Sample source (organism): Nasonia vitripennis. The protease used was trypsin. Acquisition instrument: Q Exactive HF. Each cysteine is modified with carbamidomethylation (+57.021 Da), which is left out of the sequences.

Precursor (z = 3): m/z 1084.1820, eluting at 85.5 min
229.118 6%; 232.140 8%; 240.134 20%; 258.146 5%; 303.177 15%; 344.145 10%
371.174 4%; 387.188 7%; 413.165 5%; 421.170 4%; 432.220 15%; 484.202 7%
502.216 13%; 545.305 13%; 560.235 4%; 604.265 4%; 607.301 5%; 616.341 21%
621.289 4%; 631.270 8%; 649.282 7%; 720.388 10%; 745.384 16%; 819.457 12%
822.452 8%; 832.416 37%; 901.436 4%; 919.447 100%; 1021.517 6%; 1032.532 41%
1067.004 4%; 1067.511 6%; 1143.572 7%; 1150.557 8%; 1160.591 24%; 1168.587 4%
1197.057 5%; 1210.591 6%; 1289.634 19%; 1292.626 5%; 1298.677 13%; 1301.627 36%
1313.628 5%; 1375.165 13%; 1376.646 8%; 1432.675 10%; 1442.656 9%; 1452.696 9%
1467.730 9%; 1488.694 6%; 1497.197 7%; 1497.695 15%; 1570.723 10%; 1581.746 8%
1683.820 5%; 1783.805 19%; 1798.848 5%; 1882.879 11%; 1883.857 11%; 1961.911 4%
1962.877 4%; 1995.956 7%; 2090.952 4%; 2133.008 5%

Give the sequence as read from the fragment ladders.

The uncharged mass of the precursor at m/z 1084.1820 (3+) is 3249.524 Da.

For the y series, read from the C-terminus and start from water plus a proton (19.018):
y2 232.140: +213.122 = a gap that could be G + R, or N + V
y3 303.177: +71.037 = A
y4 432.220: +129.043 = E
y5 545.305: +113.085 = L/I
y6 616.341: +71.036 = A
y7 745.384: +129.043 = E
y8 832.416: +87.032 = S
y9 919.447: +87.031 = S
y10 1032.532: +113.085 = L/I
y11 1160.591: +128.059 = Q
y12 1289.634: +129.043 = E
y13 1452.696: +163.062 = Y
y14 1581.746: +129.050 = E
y16 1783.805: +202.059 = a gap that could be A + M, or D + S
y17 1882.879: +99.074 = V
y18 1995.956: +113.077 = L/I
y19 2133.008: +137.052 = H
From the final y ion to the full peptide (MH+): 1117.52 = an unresolved gap

Starting from a proton (1.007), the b series reads from the N-terminus:
b? 258.146: +257.139 = a gap that could be E + K, or R + T
b? 387.188: +129.042 = E
b? 502.216: +115.028 = D
b? 649.282: +147.066 = F
b? 1467.730: +818.448 = an unresolved gap
b? 1798.848: +331.118 = an unresolved gap
b? 1961.911: +163.063 = Y
b? 2090.952: +129.041 = E

b 649.282 plus y 2133.008 differs from the neutral mass plus two protons by 469.25 = an unresolved gap

Partial sequence: {257.139}EDF{469.25}HLV{202.059}EYEQLSSEALEA{213.122}. Any L could be I.

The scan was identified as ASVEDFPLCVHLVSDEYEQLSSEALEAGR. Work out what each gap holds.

ASV weighs 257.138, for the gap of 257.139.
PLC(cam)V weighs 469.236, for the gap of 469.25.
SD weighs 202.059, for the gap of 202.059.
GR weighs 213.123, for the gap of 213.122.
Total: 3249.514 Da calculated, 3249.524 Da from the precursor.

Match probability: 0.99
Identified fragments: 919.447 y9, 1032.532 y10, 832.416 y8, 1301.627 y23++, 1160.591 y11, 616.341 y6, 240.134 b3-H2O, 1289.634 y12, 1783.805 y16, 745.384 y7, 432.220 y4, 303.177 y3, 1497.695 y26++ 13C, 502.216 b5, 545.305 y5, 1375.165 y24++, 1882.879 y17, 1432.675 y25++, 344.145 VED internal, 720.388 PLCVHL internal, 1452.696 y13, 1467.730 b13, 631.270 b6-H2O, 1581.746 y14, 232.140 y2, 1497.197 y26++, 1995.956 y18, 387.188 b4, 1143.572 y11-NH3, 484.202 b5-H2O, 649.282 b6, 229.118 VE internal, 1067.511 y19++ 13C, 1488.694 y26-NH3++, 1292.626 y23-H2O++, 2133.008 y19, 607.301 PLCVH internal, 1798.848 b16, 258.146 b3, 2090.952 b18, 1961.911 b17, 621.289 a6, 1067.004 y19++, 371.174 PLC internal, 901.436 y9-H2O, 421.170 YEQ internal